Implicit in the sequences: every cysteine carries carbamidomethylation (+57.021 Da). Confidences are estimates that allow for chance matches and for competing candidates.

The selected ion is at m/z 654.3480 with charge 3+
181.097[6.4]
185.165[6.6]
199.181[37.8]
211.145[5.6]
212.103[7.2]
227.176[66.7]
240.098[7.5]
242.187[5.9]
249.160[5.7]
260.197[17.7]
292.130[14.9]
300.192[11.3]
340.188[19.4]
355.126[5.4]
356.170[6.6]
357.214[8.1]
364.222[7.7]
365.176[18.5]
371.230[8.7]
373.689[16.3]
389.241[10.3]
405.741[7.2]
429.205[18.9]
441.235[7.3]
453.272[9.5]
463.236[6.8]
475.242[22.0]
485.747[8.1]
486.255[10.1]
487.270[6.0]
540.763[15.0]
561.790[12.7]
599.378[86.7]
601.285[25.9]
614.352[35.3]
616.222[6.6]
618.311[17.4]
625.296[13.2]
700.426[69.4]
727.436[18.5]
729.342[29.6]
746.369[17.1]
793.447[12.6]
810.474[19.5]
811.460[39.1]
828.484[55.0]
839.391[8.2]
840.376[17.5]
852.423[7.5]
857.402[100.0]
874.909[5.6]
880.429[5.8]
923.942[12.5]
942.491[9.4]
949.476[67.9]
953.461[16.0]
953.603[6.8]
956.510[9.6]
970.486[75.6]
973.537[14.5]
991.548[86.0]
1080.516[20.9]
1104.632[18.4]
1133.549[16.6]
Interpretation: KLDEDQQLYQTPLELK (0.99)
Chemical formula: C87H141N21O30
Calculated monoisotopic mass: 1960.0153 Da
Precursor error: +3.5 ppm
Marked peaks:
260.197 y2 +LK
389.241 y3 +E
599.378 y5 +PL
300.192 y5^2+
700.426 y6 +T
828.484 y7 +Q
991.548 y8 +Y
1104.632 y9 +L
242.187 b2 +KL
357.214 b3 +D
486.255 b4 +E
601.285 b5 +D
729.342 b6 +Q
365.176 b6^2+
857.402 b7 +Q
429.205 b7^2+
970.486 b8 +L
485.747 b8^2+
1133.549 b9 +Y
371.230 y3-18
810.474 y7-18
811.460 y7-17
405.741 y7-18^2+
973.537 y8-18
487.270 y8-18^2+
340.188 b3-17
356.170 b6-18^2+
839.391 b7-18
840.376 b7-17
953.461 b8-17
942.491 a8
211.145 int. PL
292.130 int. YQ
441.235 int. TPLE
453.272 int. PLEL

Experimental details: Sample organism: Cricetulus griseus. Sample conditions: strain: CHO-K1GS (non-antibody producing); material: cell pellet; medium: CD FortiCHO with 4 mM L-glutamine; treatment: cycloheximide before harvest; dose: 100 µg/ml for 5 min; time: 96 h (exponential phase). Digestion was done with trypsin. These are HCD spectra acquired on Orbitrap Eclipse.